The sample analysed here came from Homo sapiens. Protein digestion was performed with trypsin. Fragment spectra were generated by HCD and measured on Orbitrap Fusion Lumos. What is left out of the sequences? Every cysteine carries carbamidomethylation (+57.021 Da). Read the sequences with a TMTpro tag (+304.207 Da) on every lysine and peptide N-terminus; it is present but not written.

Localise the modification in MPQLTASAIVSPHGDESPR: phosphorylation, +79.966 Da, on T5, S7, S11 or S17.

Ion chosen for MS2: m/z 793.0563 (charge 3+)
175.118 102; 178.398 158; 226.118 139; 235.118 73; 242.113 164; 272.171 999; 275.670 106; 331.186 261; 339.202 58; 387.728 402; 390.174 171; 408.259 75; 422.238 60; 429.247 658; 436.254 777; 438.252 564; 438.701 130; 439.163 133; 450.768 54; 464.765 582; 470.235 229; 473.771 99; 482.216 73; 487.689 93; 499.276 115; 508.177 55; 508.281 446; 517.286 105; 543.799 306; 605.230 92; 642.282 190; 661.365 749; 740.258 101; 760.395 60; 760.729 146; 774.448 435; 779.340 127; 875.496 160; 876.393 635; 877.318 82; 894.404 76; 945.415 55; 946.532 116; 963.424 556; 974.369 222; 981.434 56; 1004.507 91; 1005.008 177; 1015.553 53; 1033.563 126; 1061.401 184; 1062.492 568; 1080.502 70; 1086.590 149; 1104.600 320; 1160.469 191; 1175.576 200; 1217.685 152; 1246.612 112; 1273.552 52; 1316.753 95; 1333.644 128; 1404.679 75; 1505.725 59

S17, not S11, is consistent with y(8)^2 at 487.689, y(6) at 740.258 and y(8) at 974.369. There is a fit between y(8) at 974.369, b(8) at 1104.600 and y(10) at 1160.469 and S17, and none between y(8) at 974.369, b(8) at 1104.600 and y(10) at 1160.469 and S7. y(8) at 974.369, b(8) at 1104.600 and y(10) at 1160.469 can be explained by S17 but not by T5. Localized to S17: MPQLTASAIVSPHGDES(+79.97)PR.

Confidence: 0.99
Assignments: 175.118 [y(1)], 226.118 [internal PQ], 235.118 [internal PH], 272.171 [y(2)], 339.202 [internal PQL], 390.174 [y(7)-98^2], 408.259 [a(1)], 436.254 [b(1)], 438.701 [y(8)-98^2], 470.235 [y(4)-98], 482.216 [y(9)-98^2], 487.689 [y(8)^2], 642.282 [y(6)-98], 661.365 [b(3)], 740.258 [y(6)], 760.395 [parent-98^3], 760.729 [parent-98^3+i], 774.448 [b(4)], 779.340 [y(7)-98], 875.496 [b(5)], 876.393 [y(8)-98], 877.318 [y(7)], 946.532 [b(6)], 963.424 [y(9)-98], 974.369 [y(8)], 1004.507 [b(17)-98^2], 1005.008 [b(17)-98^2+i], 1015.553 [b(7)-18], 1033.563 [b(7)], 1061.401 [y(9)], 1062.492 [y(10)-98], 1086.590 [b(8)-18], 1104.600 [b(8)], 1160.469 [y(10)], 1175.576 [y(11)-98], 1217.685 [b(9)], 1246.612 [y(12)-98], 1273.552 [y(11)], 1316.753 [b(10)], 1333.644 [y(13)-98], 1404.679 [y(14)-98], 1505.725 [y(15)-98]